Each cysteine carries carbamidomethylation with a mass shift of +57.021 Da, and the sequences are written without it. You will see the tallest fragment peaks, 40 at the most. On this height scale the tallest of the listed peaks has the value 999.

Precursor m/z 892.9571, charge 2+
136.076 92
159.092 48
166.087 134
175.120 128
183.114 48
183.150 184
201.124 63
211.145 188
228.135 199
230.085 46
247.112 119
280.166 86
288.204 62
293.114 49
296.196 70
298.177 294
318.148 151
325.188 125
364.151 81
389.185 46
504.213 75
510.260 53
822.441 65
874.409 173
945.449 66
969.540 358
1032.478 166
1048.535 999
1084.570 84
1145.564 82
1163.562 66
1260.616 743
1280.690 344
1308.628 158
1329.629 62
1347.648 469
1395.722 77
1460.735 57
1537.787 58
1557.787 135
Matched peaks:
m/z 175.12: y1
m/z 288.20: y2
m/z 822.44: y6
m/z 1048.54: y8
m/z 1163.56: y9
m/z 1260.62: y10
m/z 1347.65: y11
m/z 1460.74: y12
m/z 1557.79: y13
m/z 228.14: b2
m/z 325.19: b3
m/z 1329.63: y11-H2O
m/z 183.11: int LS-H2O
m/z 183.15: int PL-CO
m/z 201.12: int LS
m/z 211.15: int PL
m/z 280.17: int PLS-H2O
m/z 293.11: int EY
m/z 298.18: int PLS
m/z 510.26: int PLSPD
m/z 136.08: immonium Y
Best match: INPLSPDPEYIEELR
Estimated probability: 0.99
PTMs: none | Precursor error: +0.2 ppm | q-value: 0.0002 | Protein match: Pyrethroid hydrolase (pytH1, A0ABY3ZBW1) | Protein positions: 166-180 | Taxon: Streptomyces rimosus

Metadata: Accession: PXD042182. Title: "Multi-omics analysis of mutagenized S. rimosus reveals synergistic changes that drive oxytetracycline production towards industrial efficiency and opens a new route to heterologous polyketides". Derived from Streptomyces rimosus subsp. rimosus. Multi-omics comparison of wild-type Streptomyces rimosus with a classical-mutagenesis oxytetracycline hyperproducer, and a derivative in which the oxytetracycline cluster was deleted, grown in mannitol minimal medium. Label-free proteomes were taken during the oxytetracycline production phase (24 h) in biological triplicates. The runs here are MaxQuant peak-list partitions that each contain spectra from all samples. The sample: material: cells. Proteins were digested with trypsin. Instrument = Q Exactive HF. The software merged each recognised isotope cluster into one peak at charge 1.